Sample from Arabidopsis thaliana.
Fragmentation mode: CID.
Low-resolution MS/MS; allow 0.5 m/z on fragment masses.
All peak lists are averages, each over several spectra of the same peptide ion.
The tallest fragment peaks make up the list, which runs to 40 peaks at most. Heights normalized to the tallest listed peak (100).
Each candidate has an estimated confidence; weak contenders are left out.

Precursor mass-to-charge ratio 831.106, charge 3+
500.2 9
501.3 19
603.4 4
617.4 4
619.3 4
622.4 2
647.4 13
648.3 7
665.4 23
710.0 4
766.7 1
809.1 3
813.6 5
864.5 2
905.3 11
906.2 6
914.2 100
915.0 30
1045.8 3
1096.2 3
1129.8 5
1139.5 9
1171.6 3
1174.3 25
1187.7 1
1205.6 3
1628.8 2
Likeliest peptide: [+144.1021]-ASNTFPTPLDVSNK[+144.1021]DDVAVGR
Probability: 90%
Alternatives: none
Monoisotopic mass: 2490.2958 Da
Share of listed intensity explained: 64%
Bonds covered: 5 of 20
Order not fixed by the main ion series: A1-F5, P6-T7, P8-L9, D10-D16, A18-R21
Annotated peaks: y16++ (914.2), b5 (665.4), y5 (501.3), b5-H2O (647.4), y16-H2O++ or y16-NH3++ (905.3), b4-H2O (500.2), y20-H2O++ (1129.8), y12++ (710.0), b10-NH3 (1171.6), b17++ (1045.8), y14 (1628.8)